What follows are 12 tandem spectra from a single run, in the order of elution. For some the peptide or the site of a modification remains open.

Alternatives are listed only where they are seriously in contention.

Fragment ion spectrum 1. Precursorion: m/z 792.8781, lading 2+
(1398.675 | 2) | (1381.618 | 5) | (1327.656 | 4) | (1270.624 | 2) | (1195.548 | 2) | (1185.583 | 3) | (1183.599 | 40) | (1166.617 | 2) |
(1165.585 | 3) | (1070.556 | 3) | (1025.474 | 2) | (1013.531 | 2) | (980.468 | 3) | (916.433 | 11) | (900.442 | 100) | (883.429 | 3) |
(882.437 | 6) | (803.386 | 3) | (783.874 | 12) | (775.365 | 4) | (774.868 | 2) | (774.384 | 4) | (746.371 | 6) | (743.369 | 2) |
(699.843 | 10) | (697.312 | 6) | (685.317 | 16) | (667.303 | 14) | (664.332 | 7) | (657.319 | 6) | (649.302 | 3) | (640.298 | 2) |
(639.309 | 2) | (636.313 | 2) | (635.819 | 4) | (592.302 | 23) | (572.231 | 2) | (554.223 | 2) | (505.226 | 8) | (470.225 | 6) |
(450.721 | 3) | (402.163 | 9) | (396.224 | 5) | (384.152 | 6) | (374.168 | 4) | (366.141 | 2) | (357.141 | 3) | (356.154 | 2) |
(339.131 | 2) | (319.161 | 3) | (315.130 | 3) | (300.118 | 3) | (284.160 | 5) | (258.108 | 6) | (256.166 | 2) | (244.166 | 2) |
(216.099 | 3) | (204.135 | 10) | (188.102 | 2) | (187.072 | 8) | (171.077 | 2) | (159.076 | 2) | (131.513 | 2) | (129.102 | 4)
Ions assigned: 204.135 (y(2)), 319.161 (y(3)), 505.226 (y(5)), 746.371 (y(7)), 803.386 (y(8)), 900.442 (y(9)), 450.721 (y(9)++), 1013.531 (y(10)), 1070.556 (y(11)), 1183.599 (y(12)), 592.302 (y(12)++), 1270.624 (y(13)), 635.819 (y(13)++), 1327.656 (y(14)), 664.332 (y(14)++), 1398.675 (y(15)), 699.843 (y(15)++), 187.072 (b(2)), 258.108 (b(3)), 315.130 (b(4)), 402.163 (b(5)), 572.231 (b(7)), 685.317 (b(8)), 1381.618 (b(15)), 129.102 (y(1)-H2O), 882.437 (y(9)-H2O), 883.429 (y(9)-NH3), 1165.585 (y(12)-H2O), 384.152 (b(5)-H2O), 554.223 (b(7)-H2O), 667.303 (b(8)-H2O), 159.076 (a(2)), 374.168 (a(5)), 657.319 (a(8)), 783.874 (prec-H2O++), 171.077 (internal P(ox)G), 216.099 (internal AGS), 284.160 (internal P(ox)GI), 396.224 (internal PGP(ox)K)
Sequence: GEAGSP(ox)GIPGP(ox)KGEDGK, 70%

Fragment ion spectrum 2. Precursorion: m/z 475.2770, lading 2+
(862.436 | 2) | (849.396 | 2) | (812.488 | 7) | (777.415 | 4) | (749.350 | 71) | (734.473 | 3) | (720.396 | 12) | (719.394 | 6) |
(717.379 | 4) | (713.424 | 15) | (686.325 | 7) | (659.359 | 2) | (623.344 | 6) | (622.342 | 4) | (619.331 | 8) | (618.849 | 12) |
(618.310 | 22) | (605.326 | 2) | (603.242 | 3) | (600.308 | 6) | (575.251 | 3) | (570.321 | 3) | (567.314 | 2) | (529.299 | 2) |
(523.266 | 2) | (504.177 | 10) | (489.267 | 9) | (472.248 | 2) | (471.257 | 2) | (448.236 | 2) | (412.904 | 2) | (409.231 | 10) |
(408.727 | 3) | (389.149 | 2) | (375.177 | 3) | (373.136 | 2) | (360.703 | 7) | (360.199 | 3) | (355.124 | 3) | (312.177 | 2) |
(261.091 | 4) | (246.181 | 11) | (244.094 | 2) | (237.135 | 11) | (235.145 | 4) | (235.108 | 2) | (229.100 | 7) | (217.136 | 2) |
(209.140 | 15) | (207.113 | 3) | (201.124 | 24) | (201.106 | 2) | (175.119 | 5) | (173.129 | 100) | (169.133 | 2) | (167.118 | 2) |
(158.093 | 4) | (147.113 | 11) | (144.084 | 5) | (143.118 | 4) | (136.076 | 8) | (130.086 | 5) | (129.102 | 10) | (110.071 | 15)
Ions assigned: 147.113 (y(1)), 529.299 (y(5)), 713.424 (y(7)), 812.488 (y(8)), 237.135 (b(2)), 129.102 (y(1)-H2O), 130.086 (y(1)-NH3), 209.140 (a(2)), 110.071 (imm H)
Sequence: HVLAT(-h2o)LGEK, 40%; else HVLATLGE(-h2o)K, 15%
Too few site-determining ions to place the modification firmly.

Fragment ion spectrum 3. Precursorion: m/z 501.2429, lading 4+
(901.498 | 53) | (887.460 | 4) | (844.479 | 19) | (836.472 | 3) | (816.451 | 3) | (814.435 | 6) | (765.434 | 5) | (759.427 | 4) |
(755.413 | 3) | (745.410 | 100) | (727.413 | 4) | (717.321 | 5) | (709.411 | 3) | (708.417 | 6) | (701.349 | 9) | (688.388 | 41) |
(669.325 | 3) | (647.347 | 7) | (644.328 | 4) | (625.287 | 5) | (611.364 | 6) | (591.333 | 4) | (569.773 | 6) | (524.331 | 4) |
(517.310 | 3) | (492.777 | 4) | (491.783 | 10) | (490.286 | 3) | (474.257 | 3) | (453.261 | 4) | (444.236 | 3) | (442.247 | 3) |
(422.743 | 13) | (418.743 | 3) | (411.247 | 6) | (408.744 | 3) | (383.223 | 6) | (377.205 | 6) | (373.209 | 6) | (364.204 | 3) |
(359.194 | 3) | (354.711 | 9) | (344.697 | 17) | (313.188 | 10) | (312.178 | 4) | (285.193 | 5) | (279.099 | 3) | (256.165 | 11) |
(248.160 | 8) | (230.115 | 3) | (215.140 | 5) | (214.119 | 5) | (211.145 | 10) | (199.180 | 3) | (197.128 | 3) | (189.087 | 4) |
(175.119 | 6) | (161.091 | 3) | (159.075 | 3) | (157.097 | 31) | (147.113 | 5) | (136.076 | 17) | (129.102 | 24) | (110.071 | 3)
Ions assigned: 175.119 (y(1)), 569.773 (y(10)++), 669.325 (y(12)++), 625.287 (y(11)-NH3++), 215.140 (a(2)), 110.071 (imm H), 136.076 (imm Y)
Sequence: EITGTYAQTEMGHGTHLR, 25%

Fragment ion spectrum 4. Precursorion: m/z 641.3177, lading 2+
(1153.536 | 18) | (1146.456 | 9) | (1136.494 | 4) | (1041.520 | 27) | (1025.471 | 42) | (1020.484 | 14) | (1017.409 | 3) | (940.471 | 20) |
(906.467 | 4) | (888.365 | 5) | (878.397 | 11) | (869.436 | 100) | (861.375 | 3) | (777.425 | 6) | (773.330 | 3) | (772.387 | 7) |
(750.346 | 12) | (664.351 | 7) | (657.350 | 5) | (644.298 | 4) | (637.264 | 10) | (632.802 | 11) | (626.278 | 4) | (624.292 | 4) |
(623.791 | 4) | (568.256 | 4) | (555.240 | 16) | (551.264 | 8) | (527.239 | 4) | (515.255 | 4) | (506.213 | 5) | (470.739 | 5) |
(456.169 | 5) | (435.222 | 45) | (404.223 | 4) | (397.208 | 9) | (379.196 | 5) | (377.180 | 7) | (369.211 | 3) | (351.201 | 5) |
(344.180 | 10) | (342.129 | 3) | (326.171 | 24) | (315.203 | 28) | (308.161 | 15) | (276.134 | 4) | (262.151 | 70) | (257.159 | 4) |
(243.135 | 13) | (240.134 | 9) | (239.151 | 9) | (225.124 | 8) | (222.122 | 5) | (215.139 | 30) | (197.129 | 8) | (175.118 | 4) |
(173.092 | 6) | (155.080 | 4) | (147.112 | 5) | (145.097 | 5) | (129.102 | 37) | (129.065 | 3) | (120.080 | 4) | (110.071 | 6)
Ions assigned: 175.118 (y(1)), 262.151 (y(2)), 377.180 (y(3)), 506.213 (y(4)), 637.264 (y(5)), 750.346 (y(6)), 878.397 (y(7)), 1025.471 (y(8)), 1153.536 (y(9)), 257.159 (b(2)), 404.223 (b(3)), 1020.484 (b(8)), 861.375 (y(7)-NH3), 1136.494 (y(9)-NH3), 568.256 (y(9)-H2O++), 239.151 (b(2)-H2O), 240.134 (b(2)-NH3), 515.255 (b(4)-NH3), 632.802 (prec-NH3++), 120.080 (imm F)
Sequence: KQFQLMEN(deam)SR, 99%
Monoisotopic mass: 1280.6183 Da
Mass error: +2.0 ppm
Source protein: PALM2-AKAP2 fusion protein (Pakap, O54931)
Order not shown by the fragments: none

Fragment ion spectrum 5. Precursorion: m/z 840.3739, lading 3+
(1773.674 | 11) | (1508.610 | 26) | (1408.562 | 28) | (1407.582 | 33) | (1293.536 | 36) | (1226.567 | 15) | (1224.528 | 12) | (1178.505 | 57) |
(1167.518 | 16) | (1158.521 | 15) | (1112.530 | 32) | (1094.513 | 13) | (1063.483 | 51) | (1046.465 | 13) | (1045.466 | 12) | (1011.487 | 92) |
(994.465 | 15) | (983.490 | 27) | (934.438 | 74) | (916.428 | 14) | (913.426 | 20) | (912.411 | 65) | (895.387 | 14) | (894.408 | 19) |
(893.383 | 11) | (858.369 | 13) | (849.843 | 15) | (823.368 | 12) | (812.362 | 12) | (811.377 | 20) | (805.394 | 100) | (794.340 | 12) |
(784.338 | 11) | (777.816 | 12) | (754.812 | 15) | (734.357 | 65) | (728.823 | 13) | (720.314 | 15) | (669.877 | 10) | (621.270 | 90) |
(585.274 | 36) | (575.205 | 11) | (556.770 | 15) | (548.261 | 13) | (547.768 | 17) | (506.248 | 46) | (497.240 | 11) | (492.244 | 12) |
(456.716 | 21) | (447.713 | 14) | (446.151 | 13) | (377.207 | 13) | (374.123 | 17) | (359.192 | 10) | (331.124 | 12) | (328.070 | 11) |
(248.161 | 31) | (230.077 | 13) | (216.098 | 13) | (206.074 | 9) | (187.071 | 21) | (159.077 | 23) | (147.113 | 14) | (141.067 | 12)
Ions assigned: 147.113 (y(1)), 248.161 (y(2)), 377.207 (y(3)), 506.248 (y(4)), 621.270 (y(5)), 734.357 (y(6)), 805.394 (y(7)), 934.438 (y(8)), 1063.483 (y(9)), 1178.505 (y(10)), 1293.536 (y(11)), 1407.582 (y(12)), 1508.610 (y(13)), 754.812 (y(13)++), 1224.528 (y(22)++), 187.071 (b(2)), 585.274 (b(6)), 811.377 (b(8)), 912.411 (b(9)), 456.716 (b(9)++), 1011.487 (b(10)), 1112.530 (b(11)), 556.770 (b(11)++), 1226.567 (b(12)), 728.823 (b(14)++), 893.383 (b(17)++), 359.192 (y(3)-H2O), 916.428 (y(8)-H2O), 1045.466 (y(9)-H2O), 1046.465 (y(9)-NH3), 1158.521 (y(21)-NH3++), 794.340 (b(8)-NH3), 894.408 (b(9)-H2O), 895.387 (b(9)-NH3), 447.713 (b(9)-H2O++), 994.465 (b(10)-NH3), 497.240 (b(10)-H2O++), 1094.513 (b(11)-H2O), 547.768 (b(11)-H2O++), 548.261 (b(11)-NH3++), 720.314 (b(14)-NH3++), 784.338 (b(15)-H2O++), 159.077 (a(2)), 216.098 (a(3)), 983.490 (a(10)), 230.077 (internal ND), 331.124 (internal TND), 374.123 (internal DEE), 446.151 (internal TNDD)
Sequence: AN(deam)GNARPETVTNDDEEALDEETK, 85%
Monoisotopic mass: 2518.0943 Da
Mass error: +2.2 ppm
Source protein: RNA-binding protein 25 (Rbm25, B2RY56)
Order not shown by the fragments: G3-R6, P7-E8

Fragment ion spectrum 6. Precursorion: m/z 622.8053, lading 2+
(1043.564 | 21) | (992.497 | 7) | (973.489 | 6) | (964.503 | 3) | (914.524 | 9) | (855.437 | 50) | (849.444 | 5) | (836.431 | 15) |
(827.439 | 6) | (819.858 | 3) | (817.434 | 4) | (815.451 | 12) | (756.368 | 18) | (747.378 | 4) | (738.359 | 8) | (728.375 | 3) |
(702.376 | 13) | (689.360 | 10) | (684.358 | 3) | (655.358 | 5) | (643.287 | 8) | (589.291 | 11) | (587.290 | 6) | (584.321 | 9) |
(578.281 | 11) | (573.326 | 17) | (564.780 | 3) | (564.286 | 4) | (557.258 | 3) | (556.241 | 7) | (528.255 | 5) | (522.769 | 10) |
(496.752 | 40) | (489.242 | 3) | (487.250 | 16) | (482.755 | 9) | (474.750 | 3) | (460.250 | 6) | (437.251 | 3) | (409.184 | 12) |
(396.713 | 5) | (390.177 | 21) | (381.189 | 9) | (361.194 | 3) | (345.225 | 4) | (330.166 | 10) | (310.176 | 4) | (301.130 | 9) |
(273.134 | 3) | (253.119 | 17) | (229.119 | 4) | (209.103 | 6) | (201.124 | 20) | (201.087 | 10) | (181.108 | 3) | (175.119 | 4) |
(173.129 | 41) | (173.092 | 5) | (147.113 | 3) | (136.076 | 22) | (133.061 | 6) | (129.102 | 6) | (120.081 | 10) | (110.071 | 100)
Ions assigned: 253.119 (y(2)), 390.177 (y(3)), 489.242 (y(4)), 689.360 (y(6)), 836.431 (y(7)), 973.489 (y(8)), 487.250 (y(8)++), 522.769 (y(9)++), 587.290 (y(10)++), 201.087 (b(2)), 409.184 (b(4)), 643.287 (b(6)), 756.368 (b(7)), 855.437 (b(8)), 992.497 (b(9)), 496.752 (b(9)++), 578.281 (b(10)++), 738.359 (b(7)-H2O), 173.092 (a(2)), 381.189 (a(4)), 728.375 (a(7)), 827.439 (a(8)), 964.503 (a(9)), 173.129 (internal SL-CO), 181.108 (internal AH-CO), 201.124 (internal SL), 209.103 (internal AH), 273.134 (internal HY-CO), 301.130 (internal HY), 437.251 (internal SLVH), 110.071 (imm H), 120.081 (imm F), 136.076 (imm Y)
Sequence: AEAHFSLVHYA, 99%
Monoisotopic mass: 1243.5986 Da
Mass error: -2.0 ppm
Order not shown by the fragments: none

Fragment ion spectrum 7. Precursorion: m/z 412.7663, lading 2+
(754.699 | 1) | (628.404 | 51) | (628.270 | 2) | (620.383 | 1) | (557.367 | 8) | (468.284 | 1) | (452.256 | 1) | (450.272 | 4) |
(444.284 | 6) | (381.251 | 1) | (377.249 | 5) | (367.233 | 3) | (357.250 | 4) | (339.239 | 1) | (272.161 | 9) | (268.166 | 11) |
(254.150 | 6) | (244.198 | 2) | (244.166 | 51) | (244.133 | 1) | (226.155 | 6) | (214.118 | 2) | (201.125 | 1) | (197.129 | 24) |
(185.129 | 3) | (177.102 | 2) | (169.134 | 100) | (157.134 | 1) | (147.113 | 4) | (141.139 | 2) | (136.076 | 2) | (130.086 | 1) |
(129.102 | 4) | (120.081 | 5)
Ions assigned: 147.113 (y(1)), 244.166 (y(2)), 357.250 (y(3)), 444.284 (y(4)), 557.367 (y(5)), 628.404 (y(6)), 197.129 (b(2)), 268.166 (b(3)), 381.251 (b(4)), 468.284 (b(5)), 129.102 (y(1)-H2O), 130.086 (y(1)-NH3), 226.155 (y(2)-H2O), 339.239 (y(3)-H2O), 450.272 (b(5)-H2O), 169.134 (a(2)), 157.134 (internal AI-CO), 185.129 (internal AI), 201.125 (internal IS), 254.150 (internal AIS-H2O), 272.161 (internal AIS)
Sequence: (+26)-AVAISLPK, 80%

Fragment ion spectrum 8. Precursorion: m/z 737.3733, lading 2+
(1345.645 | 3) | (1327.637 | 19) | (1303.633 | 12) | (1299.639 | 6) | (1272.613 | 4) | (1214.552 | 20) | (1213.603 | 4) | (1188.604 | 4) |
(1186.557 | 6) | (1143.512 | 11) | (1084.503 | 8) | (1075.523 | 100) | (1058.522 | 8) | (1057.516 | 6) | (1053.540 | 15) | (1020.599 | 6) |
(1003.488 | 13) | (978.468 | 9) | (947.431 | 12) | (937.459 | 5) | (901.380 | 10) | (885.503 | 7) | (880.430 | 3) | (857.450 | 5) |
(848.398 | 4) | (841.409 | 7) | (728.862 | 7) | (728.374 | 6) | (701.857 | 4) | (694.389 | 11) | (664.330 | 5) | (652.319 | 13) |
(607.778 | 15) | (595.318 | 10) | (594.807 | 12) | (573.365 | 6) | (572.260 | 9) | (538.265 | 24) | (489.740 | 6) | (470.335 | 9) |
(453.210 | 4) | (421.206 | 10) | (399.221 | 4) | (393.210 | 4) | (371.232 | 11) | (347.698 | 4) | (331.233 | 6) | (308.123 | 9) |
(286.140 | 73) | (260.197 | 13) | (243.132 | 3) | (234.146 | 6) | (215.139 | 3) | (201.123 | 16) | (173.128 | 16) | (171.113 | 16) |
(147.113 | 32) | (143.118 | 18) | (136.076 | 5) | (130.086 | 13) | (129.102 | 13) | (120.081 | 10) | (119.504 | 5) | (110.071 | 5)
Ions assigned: 147.113 (y(1)), 260.197 (y(2)), 331.233 (y(3)), 573.365 (y(5)), 841.409 (y(7)), 421.206 (y(7)++), 978.468 (y(8)), 489.740 (y(8)++), 1075.523 (y(9)), 538.265 (y(9)++), 1188.604 (y(10)), 594.807 (y(10)++), 1303.633 (y(11)), 652.319 (y(11)++), 701.857 (y(12)++), 171.113 (b(2)), 286.140 (b(3)), 399.221 (b(4)), 901.380 (b(8)), 1143.512 (b(10)), 572.260 (b(10)++), 1214.552 (b(11)), 607.778 (b(11)++), 1327.637 (b(12)), 129.102 (y(1)-H2O), 130.086 (y(1)-NH3), 1057.516 (y(9)-H2O), 143.118 (a(2)), 371.232 (a(4)), 1186.557 (a(11)), 1299.639 (a(12)), 728.374 (prec-H2O++), 728.862 (prec-NH3++), 215.139 (internal IE-CO), 243.132 (internal IE), 110.071 (imm H)
Sequence: AVDIPHMDIEALK, carrying a sodium ion in place of a proton (+21.982 Da) at an undetermined site, 90%
Source protein: Large ribosomal subunit protein uL1 (Rpl10a, P53026)

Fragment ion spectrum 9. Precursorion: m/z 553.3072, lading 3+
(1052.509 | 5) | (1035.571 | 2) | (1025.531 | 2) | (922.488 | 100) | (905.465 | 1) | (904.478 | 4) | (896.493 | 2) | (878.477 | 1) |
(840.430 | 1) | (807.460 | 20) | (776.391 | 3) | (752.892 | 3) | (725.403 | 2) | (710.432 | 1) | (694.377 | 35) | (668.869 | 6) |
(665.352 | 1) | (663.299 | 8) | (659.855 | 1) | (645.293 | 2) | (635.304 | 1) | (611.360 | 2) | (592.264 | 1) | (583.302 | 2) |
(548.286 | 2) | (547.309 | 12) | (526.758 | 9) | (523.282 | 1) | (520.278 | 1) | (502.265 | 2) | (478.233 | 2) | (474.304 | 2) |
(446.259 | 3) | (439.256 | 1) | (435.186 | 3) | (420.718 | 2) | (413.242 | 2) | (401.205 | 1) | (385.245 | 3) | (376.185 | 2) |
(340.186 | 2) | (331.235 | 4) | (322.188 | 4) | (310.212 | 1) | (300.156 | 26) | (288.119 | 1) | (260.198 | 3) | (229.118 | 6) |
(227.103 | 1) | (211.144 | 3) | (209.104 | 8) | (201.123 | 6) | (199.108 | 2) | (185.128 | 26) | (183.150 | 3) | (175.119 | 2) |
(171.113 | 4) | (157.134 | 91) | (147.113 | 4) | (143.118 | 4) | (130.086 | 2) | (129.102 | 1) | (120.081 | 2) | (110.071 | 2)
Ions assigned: 175.119 (y(1)), 474.304 (y(4)), 611.360 (y(5)), 710.432 (y(6)), 896.493 (y(8)), 1025.531 (y(9)), 668.869 (y(12)++), 725.403 (y(13)++), 209.104 (b(2)), 322.188 (b(3)), 878.477 (y(8)-H2O), 659.855 (y(12)-H2O++), 547.309 (prec-H2O+++), 110.071 (imm H)
Sequence: AHLPTIEN(deam)AVHSVLR, 85%
Monoisotopic mass: 1656.8948 Da
Mass error: +3.0 ppm
Source protein: IKBKB interacting protein (Ikbip, E9QMH7)
Order not shown by the fragments: A1-H2, P4-I6, N8-A9, S12-L14

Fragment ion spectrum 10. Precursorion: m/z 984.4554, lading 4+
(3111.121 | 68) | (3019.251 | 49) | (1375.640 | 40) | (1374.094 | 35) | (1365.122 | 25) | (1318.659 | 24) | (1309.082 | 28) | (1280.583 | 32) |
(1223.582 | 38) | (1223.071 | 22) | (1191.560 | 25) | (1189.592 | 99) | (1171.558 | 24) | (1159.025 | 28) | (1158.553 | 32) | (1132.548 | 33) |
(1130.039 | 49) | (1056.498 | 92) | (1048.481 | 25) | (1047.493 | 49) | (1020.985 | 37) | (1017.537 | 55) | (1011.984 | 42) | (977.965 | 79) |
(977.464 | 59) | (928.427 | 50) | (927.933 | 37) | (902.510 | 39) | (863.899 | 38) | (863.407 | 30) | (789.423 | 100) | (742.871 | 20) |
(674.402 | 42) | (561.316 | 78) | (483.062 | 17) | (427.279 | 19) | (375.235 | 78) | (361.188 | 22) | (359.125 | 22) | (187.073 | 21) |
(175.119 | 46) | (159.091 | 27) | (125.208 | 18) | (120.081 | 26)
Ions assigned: 175.119 (y(1)), 375.235 (y(3)), 561.316 (y(4)), 674.402 (y(5)), 789.423 (y(6)), 902.510 (y(7)), 1017.537 (y(8)), 1132.548 (y(9)), 1189.592 (y(10)), 1375.640 (y(12)), 863.407 (b(15)++), 927.933 (b(16)++), 977.464 (b(17)++), 1020.985 (b(18)++), 1056.498 (b(19)++), 1130.039 (b(20)++), 1158.553 (b(21)++), 1223.071 (b(22)++), 1280.583 (b(23)++), 1309.082 (b(24)++), 1171.558 (y(10)-H2O), 1011.984 (b(18)-H2O++), 1047.493 (b(19)-H2O++), 1365.122 (b(25)-NH3++), 187.073 (internal GE), 120.081 (imm F), 159.091 (imm W), 928.427 (b(16)++ isotope), 977.965 (b(17)++ isotope), 1223.582 (b(22)++ isotope)
Sequence: NLHTHHFPSPLSN(deam)NQEVSAFGEDGEGDDLDLWTVR, 45%; else NLHTHHFPSPLSNN(deam)QEVSAFGEDGEGDDLDLWTVR, 35%
Too few site-determining ions to place the modification firmly.
Source protein: Stromal cell-derived factor 2-like protein 1 (Sdf2l1, Q9ESP1)

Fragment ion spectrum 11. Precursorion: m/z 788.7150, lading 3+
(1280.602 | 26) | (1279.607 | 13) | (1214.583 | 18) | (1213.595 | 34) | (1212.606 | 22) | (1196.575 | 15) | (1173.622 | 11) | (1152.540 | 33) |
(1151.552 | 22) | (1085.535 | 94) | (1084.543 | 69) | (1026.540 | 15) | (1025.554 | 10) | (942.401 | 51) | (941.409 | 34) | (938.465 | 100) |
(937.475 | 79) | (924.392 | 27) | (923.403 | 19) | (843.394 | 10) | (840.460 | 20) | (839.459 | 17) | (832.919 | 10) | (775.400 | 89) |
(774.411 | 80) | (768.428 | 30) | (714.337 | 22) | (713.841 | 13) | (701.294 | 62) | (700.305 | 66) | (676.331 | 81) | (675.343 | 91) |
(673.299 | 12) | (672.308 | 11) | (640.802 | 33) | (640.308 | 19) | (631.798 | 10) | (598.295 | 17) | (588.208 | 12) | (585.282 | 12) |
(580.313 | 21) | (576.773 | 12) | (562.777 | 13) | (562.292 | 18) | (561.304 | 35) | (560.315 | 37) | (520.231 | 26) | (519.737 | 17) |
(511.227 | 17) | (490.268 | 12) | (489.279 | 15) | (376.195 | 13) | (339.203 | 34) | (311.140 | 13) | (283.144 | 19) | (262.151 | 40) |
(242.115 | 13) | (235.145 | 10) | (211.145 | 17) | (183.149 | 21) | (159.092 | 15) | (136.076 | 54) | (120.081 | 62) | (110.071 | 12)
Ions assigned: 262.151 (y(2)), 376.195 (y(3)), 489.279 (y(4)), 560.315 (y(5)), 675.343 (y(6)), 774.411 (y(7)), 937.475 (y(8)), 1084.543 (y(9)), 1212.606 (y(10)), 588.208 (b(5)), 701.294 (b(6)), 942.401 (b(9)), 520.231 (b(10)++), 1152.540 (b(11)), 576.773 (b(11)++), 1280.602 (b(12)), 640.802 (b(12)++), 714.337 (b(13)++), 598.295 (y(10)-NH3++), 775.400 (y(14)-NH3++), 924.392 (b(9)-H2O), 511.227 (b(10)-H2O++), 631.798 (b(12)-H2O++), 673.299 (a(6)), 183.149 (internal IP-CO), 211.145 (internal IP), 242.115 (internal PGS), 283.144 (internal FY-CO), 311.140 (internal FY), 339.203 (internal PLQ), 580.313 (internal PGSPLQ), 110.071 (imm H), 120.081 (imm F), 136.076 (imm Y)
Sequence: YDGN(deam)HIPGSPLQFYVDAINSR, 90%
Monoisotopic mass: 2363.1182 Da
Mass error: +2.1 ppm
Source protein: Filamin-C (Flnc, Q8VHX6)
Order not shown by the fragments: Y1-H5, P7-S9, S20-R21

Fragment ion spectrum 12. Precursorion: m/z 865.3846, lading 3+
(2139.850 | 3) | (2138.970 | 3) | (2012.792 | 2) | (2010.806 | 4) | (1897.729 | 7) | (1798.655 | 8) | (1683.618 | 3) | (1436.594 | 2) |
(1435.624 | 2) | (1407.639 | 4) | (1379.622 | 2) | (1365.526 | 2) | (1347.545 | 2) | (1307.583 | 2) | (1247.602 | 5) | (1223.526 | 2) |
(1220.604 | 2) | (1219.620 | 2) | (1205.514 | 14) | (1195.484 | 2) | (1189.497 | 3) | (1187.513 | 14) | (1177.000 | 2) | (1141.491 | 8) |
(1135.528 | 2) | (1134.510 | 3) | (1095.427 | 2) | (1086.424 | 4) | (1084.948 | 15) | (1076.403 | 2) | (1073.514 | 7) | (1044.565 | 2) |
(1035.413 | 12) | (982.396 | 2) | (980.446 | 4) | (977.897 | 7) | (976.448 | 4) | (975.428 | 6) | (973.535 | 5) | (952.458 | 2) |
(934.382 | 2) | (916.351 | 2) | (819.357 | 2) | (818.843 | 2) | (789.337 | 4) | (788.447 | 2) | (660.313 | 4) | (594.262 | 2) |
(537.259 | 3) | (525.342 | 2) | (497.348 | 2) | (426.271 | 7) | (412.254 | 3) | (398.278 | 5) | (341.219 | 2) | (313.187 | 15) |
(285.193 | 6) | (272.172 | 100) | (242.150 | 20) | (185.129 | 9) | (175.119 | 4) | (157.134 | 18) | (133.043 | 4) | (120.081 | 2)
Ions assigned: none made
Sequence: none found

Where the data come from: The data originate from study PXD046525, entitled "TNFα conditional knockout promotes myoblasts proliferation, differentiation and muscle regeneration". Source organism: Mus musculus. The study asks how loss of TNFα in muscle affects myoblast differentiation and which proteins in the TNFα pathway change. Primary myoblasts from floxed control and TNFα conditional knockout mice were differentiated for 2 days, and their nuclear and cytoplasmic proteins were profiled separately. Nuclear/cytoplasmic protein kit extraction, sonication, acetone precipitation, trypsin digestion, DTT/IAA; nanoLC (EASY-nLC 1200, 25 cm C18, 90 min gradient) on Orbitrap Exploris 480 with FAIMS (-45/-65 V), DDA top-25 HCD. Recorded for this sample: material: primary myoblasts; genotype: floxed control (Tnf flox); time: 2 days differentiation; extract: nuclear protein fraction. Protease used: trypsin. Instrument: Orbitrap Exploris 480, HCD.